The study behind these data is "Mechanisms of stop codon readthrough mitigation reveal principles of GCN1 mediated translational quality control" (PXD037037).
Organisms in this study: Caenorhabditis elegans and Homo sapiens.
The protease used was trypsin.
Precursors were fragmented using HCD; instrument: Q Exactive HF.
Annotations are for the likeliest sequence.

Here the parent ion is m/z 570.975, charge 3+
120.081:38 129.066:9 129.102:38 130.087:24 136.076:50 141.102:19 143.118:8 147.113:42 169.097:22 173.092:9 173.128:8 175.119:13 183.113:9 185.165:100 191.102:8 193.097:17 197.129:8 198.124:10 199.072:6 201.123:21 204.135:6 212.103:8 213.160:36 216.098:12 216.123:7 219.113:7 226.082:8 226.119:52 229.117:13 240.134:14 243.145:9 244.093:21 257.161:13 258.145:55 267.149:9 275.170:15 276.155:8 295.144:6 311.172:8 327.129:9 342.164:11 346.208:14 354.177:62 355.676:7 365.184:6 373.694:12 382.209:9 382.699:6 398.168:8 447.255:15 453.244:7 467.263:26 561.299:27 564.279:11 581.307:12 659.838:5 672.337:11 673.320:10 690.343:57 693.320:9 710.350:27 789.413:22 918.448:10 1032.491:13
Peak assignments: y(1) (147.113), y(2) (275.170), y(3) (346.208), y(4) (447.255), y(5) (561.299), y(6) (690.343), y(7) (789.413), y(8) (918.448), y(9) (1032.491), b(2) (213.160), y(1)-H2O (129.102), y(1)-NH3 (130.087), y(2)-H2O (257.161), y(2)-NH3 (258.145), y(6)-H2O (672.337), y(6)-NH3 (673.320), y(10)-H2O(2+) (564.279), a(2) (185.165), int(PQQ) (354.177), int(VPQQ) (453.244), int(PQQL) (467.263), int(PQQLN) (581.307), int(PQQLNE) (710.350)
Matches:
1) IVPQQLNEVENTAQK, probability 0.99
Chemical formula: C73H123N21O26 | Theoretical neutral mass: 1709.8948 Da | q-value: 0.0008 | Protein's organism: Caenorhabditis elegans | Observed mass: 1709.903 Da | Cleavage: one end was not made by the enzyme